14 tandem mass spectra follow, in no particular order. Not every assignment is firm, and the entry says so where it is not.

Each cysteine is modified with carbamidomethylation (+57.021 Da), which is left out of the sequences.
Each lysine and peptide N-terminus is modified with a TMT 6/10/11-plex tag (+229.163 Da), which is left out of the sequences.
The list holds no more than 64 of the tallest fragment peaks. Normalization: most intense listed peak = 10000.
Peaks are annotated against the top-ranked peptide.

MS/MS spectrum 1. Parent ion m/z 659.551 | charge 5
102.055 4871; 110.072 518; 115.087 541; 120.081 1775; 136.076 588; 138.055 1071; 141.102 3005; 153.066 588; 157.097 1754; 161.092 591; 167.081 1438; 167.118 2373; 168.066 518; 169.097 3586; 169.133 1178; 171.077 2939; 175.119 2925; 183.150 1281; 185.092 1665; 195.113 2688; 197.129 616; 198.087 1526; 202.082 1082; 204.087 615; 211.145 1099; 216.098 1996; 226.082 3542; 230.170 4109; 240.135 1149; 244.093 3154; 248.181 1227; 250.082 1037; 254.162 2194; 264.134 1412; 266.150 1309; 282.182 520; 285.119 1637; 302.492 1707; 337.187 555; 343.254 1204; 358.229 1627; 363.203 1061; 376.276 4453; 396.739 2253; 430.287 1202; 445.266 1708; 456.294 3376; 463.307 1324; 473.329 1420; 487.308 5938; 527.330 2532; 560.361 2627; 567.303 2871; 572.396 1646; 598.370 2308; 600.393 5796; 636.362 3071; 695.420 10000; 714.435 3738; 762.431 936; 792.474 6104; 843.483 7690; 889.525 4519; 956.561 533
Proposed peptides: no confident match

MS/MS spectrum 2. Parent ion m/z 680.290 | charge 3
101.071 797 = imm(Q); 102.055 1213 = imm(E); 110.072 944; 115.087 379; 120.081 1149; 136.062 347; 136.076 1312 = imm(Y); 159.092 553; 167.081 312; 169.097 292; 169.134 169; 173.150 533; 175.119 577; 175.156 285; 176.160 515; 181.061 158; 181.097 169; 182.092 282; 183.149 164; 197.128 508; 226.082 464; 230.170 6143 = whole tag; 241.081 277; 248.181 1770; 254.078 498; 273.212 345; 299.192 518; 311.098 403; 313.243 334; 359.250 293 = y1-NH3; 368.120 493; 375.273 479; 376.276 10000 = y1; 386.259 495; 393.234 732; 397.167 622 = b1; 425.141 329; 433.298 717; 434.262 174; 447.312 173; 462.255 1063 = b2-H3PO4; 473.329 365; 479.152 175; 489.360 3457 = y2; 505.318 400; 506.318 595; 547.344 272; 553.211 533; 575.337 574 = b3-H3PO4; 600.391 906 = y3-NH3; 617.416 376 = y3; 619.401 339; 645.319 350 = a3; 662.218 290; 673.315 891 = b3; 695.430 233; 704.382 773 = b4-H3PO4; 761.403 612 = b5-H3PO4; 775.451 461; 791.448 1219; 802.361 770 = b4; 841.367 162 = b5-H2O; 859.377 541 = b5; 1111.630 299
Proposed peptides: {"S[Phospho]YLEGS[Phospho]S[Phospho]DNQLK": 0.99}
PTMs: phosphorylation on S1, phosphorylation on S6 and phosphorylation on S7
Explained intensity: 60%
Cleavages seen: 7 of 11
Taxon: Homo sapiens

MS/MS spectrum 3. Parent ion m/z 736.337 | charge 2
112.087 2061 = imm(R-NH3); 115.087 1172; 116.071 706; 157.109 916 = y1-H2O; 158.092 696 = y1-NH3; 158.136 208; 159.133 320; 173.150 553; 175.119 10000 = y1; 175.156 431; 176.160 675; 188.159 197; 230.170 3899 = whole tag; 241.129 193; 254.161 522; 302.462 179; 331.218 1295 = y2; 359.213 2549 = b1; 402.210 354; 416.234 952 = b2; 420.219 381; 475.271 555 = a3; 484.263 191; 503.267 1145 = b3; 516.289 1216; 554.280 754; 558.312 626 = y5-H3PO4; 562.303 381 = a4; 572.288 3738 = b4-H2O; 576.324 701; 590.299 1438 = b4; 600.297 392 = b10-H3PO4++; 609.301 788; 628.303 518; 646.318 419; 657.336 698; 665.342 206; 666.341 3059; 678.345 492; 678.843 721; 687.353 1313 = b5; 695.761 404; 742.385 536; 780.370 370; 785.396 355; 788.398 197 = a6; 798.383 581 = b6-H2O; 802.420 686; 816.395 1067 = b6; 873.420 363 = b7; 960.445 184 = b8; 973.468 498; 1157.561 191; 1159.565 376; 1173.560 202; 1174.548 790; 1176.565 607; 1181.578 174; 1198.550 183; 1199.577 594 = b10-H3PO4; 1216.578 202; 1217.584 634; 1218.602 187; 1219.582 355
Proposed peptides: {"EGSSPEGST[Phospho]RR": 0.60, "EGSSPEGS[Phospho]TRR": 0.30, "EGSS[Phospho]PEGSTRR": 0.05}
The doubt is over which residue is modified.
Taxon: Homo sapiens

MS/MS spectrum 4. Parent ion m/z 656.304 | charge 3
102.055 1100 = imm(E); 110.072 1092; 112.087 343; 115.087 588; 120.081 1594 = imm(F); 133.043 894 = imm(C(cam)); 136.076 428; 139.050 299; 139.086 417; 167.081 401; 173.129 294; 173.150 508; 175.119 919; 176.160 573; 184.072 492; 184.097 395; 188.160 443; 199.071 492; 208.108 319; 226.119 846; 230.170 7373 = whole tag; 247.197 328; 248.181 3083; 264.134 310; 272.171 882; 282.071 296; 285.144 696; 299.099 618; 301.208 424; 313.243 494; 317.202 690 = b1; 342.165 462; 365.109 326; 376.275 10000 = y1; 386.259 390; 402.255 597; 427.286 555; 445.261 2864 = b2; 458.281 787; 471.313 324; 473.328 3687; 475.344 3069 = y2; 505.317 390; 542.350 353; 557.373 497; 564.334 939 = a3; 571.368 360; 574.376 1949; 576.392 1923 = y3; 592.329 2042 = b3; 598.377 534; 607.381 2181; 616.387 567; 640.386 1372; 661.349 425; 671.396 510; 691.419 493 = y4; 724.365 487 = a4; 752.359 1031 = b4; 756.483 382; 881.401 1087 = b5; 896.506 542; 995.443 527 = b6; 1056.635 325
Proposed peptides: {"SQFCENS[Phospho]NDTVK": 0.99}
PTMs: phosphorylation on S7
Explained intensity: 52%
Cleavages seen: 10 of 11
Taxon: Homo sapiens

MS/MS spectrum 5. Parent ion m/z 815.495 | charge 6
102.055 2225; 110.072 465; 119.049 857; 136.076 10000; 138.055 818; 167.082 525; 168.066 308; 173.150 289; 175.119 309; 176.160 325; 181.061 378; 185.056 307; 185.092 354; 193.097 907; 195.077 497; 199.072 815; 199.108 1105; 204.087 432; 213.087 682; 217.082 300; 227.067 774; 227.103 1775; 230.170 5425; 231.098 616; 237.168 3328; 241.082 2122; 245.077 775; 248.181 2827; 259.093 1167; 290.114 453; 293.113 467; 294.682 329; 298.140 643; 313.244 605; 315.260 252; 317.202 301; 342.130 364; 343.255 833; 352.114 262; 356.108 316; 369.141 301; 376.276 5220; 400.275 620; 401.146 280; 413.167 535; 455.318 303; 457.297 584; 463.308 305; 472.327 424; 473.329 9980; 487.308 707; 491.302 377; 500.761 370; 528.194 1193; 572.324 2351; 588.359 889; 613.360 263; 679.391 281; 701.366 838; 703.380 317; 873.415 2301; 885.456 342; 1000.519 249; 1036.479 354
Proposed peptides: unknown

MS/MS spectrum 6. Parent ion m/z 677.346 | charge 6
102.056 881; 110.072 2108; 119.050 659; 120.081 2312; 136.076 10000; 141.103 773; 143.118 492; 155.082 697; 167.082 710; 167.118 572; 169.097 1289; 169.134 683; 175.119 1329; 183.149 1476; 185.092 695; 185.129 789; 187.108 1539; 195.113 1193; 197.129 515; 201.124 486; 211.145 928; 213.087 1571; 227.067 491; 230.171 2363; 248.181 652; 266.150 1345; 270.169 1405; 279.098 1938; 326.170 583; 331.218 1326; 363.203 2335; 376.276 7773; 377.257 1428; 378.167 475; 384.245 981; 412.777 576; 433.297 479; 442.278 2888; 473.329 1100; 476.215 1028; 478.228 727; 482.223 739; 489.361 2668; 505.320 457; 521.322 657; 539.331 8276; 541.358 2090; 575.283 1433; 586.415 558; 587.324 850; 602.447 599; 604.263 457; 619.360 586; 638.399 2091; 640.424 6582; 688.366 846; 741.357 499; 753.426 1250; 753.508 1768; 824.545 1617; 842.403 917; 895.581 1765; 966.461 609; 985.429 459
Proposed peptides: none found

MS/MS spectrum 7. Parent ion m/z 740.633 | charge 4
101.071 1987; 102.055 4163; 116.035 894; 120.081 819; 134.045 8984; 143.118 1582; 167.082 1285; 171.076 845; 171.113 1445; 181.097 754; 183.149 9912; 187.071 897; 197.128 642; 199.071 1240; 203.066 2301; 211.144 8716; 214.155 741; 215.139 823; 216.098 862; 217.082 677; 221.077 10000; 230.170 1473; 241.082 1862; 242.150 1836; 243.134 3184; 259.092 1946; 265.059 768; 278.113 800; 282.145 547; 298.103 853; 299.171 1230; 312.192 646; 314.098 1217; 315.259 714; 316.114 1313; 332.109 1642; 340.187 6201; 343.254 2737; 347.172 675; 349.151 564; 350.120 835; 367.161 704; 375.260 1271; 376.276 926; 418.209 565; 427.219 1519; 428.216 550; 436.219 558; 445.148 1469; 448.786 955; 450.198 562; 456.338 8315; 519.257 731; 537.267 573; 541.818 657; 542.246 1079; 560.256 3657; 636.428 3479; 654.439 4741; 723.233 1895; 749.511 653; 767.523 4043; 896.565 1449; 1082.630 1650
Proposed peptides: none found

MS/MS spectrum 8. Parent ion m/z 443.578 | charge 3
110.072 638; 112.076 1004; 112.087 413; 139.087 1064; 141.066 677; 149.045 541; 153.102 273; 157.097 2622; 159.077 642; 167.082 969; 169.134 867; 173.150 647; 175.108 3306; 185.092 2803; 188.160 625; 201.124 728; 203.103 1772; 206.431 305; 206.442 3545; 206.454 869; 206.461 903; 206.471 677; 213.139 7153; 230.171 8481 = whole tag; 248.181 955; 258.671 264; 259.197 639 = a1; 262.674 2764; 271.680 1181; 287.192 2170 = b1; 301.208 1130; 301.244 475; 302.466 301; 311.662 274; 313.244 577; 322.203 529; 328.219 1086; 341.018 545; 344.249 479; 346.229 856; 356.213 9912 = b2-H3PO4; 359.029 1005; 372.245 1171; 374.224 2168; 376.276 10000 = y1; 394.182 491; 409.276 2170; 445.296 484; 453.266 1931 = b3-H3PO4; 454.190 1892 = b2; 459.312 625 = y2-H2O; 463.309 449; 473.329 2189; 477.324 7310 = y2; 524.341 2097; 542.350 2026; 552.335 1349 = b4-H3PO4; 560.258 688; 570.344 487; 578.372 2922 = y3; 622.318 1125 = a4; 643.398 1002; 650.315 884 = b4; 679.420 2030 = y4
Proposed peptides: {"GS[Phospho]PVTTTK": 0.99}
PTMs: phosphorylation on S2
Explained intensity: 46%
Cleavages seen: 6 of 7
Taxon: Homo sapiens

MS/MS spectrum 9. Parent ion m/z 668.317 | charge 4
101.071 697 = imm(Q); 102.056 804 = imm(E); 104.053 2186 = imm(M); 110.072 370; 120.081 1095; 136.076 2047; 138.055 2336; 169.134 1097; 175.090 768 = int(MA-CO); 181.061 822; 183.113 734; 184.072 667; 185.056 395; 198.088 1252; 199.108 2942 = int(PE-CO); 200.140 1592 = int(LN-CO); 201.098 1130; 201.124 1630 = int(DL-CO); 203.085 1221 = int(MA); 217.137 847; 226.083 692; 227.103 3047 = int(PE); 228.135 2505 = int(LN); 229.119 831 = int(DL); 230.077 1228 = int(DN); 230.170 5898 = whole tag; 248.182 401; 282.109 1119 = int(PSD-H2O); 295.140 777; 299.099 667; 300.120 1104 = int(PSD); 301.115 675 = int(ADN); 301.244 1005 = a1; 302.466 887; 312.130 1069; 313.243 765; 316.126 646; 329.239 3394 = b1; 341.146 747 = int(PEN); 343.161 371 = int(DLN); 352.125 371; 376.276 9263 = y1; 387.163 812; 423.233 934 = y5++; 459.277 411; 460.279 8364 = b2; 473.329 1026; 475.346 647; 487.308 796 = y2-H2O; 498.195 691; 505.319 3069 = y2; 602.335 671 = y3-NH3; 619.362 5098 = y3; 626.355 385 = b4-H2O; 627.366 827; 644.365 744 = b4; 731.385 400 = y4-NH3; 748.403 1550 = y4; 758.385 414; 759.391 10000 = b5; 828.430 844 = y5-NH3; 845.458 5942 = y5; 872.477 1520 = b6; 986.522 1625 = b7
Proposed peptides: {"VMPSDLNLMADNS[Phospho]QPENEK": 0.99}
PTMs: phosphorylation on S13
Explained intensity: 78%
Cleavages seen: 11 of 18
Taxon: Homo sapiens

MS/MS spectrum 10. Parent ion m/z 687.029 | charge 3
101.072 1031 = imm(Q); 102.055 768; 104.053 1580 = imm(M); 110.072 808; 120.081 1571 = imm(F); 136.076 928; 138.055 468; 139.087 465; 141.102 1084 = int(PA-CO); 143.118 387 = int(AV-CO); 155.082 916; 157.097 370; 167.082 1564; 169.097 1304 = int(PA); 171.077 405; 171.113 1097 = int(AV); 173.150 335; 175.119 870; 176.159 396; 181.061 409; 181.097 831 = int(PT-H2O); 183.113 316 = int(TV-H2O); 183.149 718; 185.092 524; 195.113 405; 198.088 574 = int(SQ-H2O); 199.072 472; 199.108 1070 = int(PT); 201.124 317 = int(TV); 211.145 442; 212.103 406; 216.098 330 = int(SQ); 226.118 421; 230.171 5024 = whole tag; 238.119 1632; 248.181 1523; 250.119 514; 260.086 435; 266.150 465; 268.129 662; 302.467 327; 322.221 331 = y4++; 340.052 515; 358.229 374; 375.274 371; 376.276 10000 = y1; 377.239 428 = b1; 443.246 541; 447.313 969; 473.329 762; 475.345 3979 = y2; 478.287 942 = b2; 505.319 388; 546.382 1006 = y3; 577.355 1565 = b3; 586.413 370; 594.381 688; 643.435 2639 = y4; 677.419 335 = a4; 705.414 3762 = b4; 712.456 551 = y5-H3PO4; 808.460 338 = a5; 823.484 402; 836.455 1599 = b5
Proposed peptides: {"FTVQMPTSQS[Phospho]PAVK": 0.90, "FTVQMPTS[Phospho]QSPAVK": 0.05}
The doubt is over which residue is modified.
PTMs: phosphorylation on S10
Explained intensity: 66%
Cleavages seen: 9 of 13
Taxon: Homo sapiens

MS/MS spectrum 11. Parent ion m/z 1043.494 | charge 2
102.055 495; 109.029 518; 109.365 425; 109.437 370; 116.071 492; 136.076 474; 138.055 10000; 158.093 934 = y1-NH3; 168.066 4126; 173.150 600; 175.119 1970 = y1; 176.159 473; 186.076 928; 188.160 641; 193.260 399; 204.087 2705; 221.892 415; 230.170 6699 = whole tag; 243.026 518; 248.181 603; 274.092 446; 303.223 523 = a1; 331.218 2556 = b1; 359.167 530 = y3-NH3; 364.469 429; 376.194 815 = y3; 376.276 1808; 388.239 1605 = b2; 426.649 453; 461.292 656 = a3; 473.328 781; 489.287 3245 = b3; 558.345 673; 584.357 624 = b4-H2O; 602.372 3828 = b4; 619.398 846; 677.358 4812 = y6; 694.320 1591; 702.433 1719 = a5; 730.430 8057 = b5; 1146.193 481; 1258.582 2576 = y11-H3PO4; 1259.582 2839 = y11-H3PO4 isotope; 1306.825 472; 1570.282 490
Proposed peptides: {"TGTLQPWNS[Phospho]DSTLNSR": 0.95}
PTMs: phosphorylation on S9
Explained intensity: 57%
Cleavages seen: 8 of 15
Taxon: Homo sapiens

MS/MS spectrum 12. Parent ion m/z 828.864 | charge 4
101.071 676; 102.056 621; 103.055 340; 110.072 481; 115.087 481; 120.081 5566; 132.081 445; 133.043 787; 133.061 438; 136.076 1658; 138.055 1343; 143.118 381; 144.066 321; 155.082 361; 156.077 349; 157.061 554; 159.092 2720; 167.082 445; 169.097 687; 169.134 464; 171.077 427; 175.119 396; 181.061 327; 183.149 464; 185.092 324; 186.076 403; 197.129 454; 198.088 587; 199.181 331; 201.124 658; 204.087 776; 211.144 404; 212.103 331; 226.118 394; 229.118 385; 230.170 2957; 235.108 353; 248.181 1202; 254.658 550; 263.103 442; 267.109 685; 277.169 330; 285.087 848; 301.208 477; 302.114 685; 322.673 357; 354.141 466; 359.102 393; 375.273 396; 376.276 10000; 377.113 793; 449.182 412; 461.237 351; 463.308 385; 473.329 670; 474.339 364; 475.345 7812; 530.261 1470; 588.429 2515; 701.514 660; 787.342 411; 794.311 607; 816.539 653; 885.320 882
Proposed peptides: none found

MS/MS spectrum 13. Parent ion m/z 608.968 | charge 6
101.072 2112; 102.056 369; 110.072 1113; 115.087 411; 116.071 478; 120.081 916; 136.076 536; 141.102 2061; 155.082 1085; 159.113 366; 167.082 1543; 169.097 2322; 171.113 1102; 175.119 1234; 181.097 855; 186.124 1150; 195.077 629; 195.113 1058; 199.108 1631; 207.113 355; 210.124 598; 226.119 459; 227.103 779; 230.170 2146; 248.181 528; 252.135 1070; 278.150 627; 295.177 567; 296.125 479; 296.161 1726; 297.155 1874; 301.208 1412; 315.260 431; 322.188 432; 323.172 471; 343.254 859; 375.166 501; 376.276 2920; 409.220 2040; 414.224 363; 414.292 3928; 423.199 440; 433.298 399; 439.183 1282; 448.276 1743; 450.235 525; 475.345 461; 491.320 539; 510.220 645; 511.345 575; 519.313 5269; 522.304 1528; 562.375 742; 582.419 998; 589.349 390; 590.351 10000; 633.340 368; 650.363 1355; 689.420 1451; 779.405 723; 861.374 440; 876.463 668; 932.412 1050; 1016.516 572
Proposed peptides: unidentified

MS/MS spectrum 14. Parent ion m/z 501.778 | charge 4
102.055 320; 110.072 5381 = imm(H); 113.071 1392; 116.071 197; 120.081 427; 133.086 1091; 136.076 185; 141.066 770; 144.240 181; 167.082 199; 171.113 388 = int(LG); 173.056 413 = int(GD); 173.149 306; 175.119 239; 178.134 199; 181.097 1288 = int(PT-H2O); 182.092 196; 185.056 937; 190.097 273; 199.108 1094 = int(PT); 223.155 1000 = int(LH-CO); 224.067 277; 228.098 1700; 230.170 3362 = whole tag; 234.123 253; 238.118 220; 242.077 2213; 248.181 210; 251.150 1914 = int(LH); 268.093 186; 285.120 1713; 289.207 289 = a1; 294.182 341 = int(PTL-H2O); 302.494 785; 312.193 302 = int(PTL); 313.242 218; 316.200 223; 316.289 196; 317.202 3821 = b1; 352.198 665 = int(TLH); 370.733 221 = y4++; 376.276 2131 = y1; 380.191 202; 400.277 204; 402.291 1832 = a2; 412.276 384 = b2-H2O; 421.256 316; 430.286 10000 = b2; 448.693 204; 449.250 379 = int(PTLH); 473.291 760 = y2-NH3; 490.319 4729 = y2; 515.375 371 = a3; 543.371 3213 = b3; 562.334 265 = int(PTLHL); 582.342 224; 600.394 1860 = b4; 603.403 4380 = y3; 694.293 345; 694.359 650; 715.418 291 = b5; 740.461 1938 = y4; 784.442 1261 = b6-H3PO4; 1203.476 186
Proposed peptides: {"SLLGDS[Phospho]APTLHLNK": 0.85, "SLLGDSAPT[Phospho]LHLNK": 0.15}
The doubt is over which residue is modified.
PTMs: phosphorylation on S6
Explained intensity: 76%
Cleavages seen: 9 of 13
Taxon: Homo sapiens

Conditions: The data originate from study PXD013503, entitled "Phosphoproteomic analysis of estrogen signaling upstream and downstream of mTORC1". Species sampled: Homo sapiens. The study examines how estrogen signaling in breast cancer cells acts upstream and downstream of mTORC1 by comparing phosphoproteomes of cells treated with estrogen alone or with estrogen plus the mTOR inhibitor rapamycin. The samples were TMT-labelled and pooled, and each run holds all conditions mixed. Acquired on Q Exactive.